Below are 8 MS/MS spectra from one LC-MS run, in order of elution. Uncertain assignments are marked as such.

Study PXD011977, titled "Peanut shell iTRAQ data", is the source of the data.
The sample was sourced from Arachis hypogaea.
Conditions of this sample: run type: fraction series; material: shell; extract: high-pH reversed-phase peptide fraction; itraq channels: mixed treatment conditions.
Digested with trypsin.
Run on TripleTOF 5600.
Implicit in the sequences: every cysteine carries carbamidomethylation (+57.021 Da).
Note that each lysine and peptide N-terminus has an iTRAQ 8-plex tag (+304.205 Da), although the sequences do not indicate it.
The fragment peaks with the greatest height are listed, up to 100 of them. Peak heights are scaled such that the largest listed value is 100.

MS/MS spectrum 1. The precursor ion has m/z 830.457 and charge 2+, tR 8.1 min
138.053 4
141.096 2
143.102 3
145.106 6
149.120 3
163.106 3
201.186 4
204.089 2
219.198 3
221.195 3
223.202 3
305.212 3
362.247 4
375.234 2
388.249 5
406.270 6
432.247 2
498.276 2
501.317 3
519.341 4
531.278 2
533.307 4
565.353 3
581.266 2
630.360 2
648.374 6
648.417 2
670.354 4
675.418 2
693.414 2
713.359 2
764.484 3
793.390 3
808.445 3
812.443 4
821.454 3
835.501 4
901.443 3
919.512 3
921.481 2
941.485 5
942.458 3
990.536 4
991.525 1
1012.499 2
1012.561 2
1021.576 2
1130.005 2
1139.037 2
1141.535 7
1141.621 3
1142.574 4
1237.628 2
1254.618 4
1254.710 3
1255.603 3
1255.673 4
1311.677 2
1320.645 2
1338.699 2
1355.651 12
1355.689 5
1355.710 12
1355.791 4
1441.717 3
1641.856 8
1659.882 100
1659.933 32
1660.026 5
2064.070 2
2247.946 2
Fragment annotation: {"305.21": "cleaved tag", "375.23": "y3", "519.34": "b2", "533.31": "y5", "648.37": "b3", "670.35": "y6", "812.44": "y8", "821.45": "precursor-H2O²⁺", "919.51": "b6", "941.49": "y9", "990.54": "b7", "1012.50": "y10", "1237.63": "y12-NH3", "1659.88": "precursor"}
Leading candidate: TLEAEAAHGTVTR, 0.45; else TIEAEAAHGTVTR, 0.45

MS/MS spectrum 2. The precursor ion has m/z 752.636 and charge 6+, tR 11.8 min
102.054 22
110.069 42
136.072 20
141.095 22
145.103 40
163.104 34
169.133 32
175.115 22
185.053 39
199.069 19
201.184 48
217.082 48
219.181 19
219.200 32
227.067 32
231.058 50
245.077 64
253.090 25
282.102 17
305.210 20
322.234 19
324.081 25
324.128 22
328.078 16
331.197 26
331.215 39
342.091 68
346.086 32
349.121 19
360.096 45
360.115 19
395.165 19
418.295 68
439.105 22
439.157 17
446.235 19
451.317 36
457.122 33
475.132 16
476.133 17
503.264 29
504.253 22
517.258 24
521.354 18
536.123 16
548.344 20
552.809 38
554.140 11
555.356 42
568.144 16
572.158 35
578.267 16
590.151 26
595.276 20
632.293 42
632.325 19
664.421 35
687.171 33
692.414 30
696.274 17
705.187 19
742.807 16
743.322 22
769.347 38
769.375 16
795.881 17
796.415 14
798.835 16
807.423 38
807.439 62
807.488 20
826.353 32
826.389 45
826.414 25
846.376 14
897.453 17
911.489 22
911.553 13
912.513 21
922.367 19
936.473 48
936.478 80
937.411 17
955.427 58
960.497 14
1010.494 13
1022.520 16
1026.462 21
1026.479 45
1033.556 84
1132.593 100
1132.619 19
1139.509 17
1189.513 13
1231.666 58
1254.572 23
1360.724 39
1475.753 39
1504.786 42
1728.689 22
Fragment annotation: {"102.05": "Imm-E", "110.07": "Imm-H", "305.21": "cleaved tag", "324.13": "internal EGH", "331.22": "y3", "346.09": "internal DDD", "395.17": "internal AEGH", "418.30": "b1", "439.16": "internal HEGD", "446.24": "y4", "475.13": "internal DDED", "503.26": "y5", "555.36": "b2", "632.29": "y6", "664.42": "a3", "692.41": "b3", "742.81": "y14²⁺", "769.35": "y7", "795.88": "b11²⁺", "798.84": "y15-NH3²⁺", "807.44": "b4", "826.39": "y8", "922.37": "y17²⁺", "936.48": "b5", "937.41": "y9-H2O", "955.43": "y9", "1026.46": "y10", "1033.56": "b6", "1132.59": "b7", "1231.67": "b8", "1254.57": "y12", "1360.72": "b9", "1475.75": "b10", "1728.69": "y16"}
Leading candidate: IHHDEPVVEDDEDDEDDDDEDDEDDDIAEGHEGDVGR, 0.99

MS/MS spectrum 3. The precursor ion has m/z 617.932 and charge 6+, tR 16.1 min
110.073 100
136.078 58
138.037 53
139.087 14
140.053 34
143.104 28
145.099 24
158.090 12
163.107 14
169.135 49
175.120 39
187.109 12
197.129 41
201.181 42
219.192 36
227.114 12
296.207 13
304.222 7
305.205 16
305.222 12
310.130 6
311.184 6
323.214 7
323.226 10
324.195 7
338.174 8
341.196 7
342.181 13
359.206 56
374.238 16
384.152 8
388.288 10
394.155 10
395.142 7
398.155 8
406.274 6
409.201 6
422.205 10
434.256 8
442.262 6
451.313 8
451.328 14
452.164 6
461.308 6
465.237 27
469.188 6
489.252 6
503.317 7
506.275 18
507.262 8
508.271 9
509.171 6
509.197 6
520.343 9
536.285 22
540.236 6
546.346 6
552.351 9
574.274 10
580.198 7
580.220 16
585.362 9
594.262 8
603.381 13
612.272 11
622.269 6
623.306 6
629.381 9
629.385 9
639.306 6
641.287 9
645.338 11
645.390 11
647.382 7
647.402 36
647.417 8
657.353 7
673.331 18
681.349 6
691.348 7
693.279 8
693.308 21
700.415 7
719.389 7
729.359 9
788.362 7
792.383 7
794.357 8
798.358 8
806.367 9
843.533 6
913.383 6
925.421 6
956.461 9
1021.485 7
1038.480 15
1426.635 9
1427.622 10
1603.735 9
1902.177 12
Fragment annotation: {"110.07": "Imm-H", "136.08": "Imm-Y", "158.09": "y1-NH3", "175.12": "y1", "341.20": "y3-H2O", "342.18": "y3-NH3", "359.21": "y3", "465.24": "b1", "489.25": "y4-NH3", "506.28": "y4", "536.29": "b2", "540.24": "internal MHRD", "645.34": "a3", "673.33": "b3", "792.38": "b4-H2O", "1038.48": "b6", "1427.62": "b9"}
Leading candidate: CAHHNNHHDGFMNFMHRDEEVNYFPSR, 0.90

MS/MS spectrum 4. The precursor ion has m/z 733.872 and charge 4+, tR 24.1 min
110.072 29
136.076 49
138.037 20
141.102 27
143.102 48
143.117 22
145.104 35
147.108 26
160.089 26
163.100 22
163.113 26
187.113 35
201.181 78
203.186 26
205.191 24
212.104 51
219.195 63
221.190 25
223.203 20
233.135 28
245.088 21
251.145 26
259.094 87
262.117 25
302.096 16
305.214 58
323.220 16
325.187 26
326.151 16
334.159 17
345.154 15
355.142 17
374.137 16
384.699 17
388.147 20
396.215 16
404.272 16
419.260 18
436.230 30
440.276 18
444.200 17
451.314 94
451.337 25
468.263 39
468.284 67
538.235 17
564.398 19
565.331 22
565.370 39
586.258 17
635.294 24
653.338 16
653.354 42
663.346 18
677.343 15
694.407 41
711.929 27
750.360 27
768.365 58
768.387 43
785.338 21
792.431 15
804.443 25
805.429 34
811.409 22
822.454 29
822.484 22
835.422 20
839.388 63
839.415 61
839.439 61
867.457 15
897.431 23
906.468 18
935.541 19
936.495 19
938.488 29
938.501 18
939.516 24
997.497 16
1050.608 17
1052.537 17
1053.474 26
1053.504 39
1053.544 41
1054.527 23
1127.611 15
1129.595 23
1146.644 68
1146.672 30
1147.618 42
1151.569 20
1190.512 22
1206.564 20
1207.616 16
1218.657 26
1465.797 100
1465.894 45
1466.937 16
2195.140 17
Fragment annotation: {"136.08": "Imm-Y", "262.12": "internal GGF", "302.10": "internal GDE", "305.21": "cleaved tag", "325.19": "internal PNI", "440.28": "a1", "451.31": "y1", "468.28": "b1", "565.37": "y2", "653.35": "b3", "694.41": "y3", "750.36": "b4-H2O", "768.39": "b4", "804.44": "y4-H2O", "805.43": "y4-NH3", "822.45": "y4", "839.42": "b5", "935.54": "y5", "1054.53": "b7", "1129.60": "y7-NH3", "1146.64": "y7"}
Leading candidate: YGQDATNVGDEGGFAPNIQENK, 0.99

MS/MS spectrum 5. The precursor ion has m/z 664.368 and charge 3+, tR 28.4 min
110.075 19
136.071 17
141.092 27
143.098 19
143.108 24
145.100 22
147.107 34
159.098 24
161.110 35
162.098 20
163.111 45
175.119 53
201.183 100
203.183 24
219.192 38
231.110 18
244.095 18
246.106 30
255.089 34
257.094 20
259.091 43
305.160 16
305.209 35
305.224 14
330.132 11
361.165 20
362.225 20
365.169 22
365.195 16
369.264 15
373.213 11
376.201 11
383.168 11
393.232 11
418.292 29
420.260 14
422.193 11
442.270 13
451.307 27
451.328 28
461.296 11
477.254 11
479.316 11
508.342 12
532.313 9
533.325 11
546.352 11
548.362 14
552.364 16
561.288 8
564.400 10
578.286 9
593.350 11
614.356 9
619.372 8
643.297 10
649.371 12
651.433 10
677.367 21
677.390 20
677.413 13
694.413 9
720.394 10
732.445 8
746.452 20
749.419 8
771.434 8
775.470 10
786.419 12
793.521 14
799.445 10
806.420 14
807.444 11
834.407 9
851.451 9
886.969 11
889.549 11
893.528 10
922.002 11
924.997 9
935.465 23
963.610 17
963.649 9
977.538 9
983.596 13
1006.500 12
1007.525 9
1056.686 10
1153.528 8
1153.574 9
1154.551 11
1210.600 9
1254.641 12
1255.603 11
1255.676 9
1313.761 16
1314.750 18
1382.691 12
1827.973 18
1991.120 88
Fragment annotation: {"175.12": "y1", "305.16": "y2-NH3", "369.26": "b1²⁺", "376.20": "y3-NH3", "393.23": "y3", "561.29": "y5-NH3", "593.35": "b5²⁺", "649.37": "b6-NH3²⁺", "677.37": "y6", "806.42": "y7", "935.47": "y8", "1006.50": "y9", "1056.69": "b4", "1153.57": "y10", "1254.64": "y11", "1314.75": "b6", "1991.12": "precursor"}
Leading candidate: KTFAEEVNAAFR, 0.90

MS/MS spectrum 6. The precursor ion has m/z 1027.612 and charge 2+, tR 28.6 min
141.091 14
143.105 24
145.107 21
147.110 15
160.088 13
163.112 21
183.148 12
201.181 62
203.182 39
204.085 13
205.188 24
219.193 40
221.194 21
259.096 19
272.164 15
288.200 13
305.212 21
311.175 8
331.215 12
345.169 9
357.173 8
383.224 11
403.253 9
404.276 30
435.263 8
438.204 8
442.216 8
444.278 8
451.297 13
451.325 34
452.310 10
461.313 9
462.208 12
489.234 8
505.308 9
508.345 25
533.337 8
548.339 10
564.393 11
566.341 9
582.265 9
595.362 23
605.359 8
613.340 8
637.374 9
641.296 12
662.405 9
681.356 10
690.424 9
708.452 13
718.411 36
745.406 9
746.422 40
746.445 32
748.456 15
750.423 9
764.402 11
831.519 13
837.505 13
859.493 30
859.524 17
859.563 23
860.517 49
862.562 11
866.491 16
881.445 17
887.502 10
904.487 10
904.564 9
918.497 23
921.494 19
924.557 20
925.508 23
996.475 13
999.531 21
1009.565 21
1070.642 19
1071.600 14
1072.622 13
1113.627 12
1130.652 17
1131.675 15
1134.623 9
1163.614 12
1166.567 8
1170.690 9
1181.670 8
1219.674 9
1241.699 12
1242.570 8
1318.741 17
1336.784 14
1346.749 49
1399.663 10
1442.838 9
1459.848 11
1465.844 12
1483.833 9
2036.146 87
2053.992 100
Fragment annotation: {"305.21": "cleaved tag", "451.33": "y1", "461.31": "b1", "508.35": "y2", "595.36": "y3", "690.42": "a3", "708.45": "y4", "718.41": "b3", "837.51": "y5", "904.49": "b4", "1113.63": "b6-NH3", "1130.65": "b6", "1318.74": "y9-H2O", "1336.78": "y9", "1346.75": "b8", "1459.85": "b9", "1465.84": "y10"}
Leading candidate: RQEWLLSELSGK, 0.99

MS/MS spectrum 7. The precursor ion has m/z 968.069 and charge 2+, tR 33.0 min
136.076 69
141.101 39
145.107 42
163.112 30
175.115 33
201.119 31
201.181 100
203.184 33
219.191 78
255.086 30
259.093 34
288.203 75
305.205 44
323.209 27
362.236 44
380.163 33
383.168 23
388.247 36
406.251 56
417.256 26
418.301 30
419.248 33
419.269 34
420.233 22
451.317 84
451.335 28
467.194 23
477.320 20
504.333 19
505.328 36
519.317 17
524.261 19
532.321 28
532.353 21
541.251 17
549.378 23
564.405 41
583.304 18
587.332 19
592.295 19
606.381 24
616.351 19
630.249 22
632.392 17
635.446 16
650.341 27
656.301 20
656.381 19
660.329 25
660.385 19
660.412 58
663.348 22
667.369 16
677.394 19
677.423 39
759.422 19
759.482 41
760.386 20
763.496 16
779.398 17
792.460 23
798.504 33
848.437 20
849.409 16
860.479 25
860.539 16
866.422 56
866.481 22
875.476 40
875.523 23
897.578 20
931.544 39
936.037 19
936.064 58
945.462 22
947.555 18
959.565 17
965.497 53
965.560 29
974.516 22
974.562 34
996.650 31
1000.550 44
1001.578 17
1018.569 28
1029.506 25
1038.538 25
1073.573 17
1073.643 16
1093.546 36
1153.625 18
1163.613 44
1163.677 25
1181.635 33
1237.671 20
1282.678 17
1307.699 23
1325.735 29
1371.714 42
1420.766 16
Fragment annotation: {"136.08": "Imm-Y", "451.32": "y1", "505.33": "b2", "564.41": "y2", "606.38": "b3", "635.45": "y3", "677.42": "b4", "798.50": "y4", "875.48": "b6-CH4SO", "897.58": "y5", "936.06": "precursor-CH4SO²⁺", "996.65": "y6", "1038.54": "b7", "1282.68": "b9-H2O", "1371.71": "b10"}
Leading candidate: TVTAM(ox)DVVYALK, 0.99

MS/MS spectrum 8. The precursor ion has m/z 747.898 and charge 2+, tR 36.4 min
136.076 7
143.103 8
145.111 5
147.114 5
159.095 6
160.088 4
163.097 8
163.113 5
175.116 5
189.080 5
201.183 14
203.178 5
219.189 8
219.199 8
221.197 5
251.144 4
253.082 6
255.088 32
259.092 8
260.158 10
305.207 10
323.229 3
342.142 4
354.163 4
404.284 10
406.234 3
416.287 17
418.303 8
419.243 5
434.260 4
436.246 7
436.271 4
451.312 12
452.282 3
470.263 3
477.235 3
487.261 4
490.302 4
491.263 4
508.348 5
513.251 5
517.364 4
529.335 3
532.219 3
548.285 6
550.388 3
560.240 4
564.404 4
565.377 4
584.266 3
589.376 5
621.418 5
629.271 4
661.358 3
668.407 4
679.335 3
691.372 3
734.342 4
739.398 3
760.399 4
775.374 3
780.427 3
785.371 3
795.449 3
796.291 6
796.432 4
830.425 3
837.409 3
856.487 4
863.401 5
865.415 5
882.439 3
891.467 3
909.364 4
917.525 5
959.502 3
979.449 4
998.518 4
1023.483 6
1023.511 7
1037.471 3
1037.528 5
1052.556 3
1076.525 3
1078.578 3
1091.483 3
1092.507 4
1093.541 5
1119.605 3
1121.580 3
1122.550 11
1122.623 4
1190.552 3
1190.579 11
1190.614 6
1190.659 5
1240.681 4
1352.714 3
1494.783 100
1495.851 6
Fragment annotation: {"175.12": "y1", "404.28": "b1", "419.24": "y3", "517.36": "b2", "548.29": "y4", "734.34": "y6", "863.40": "y7", "1076.53": "b7", "1091.48": "y9", "1494.78": "precursor"}
Leading candidate: VLDEADEMLR, 0.90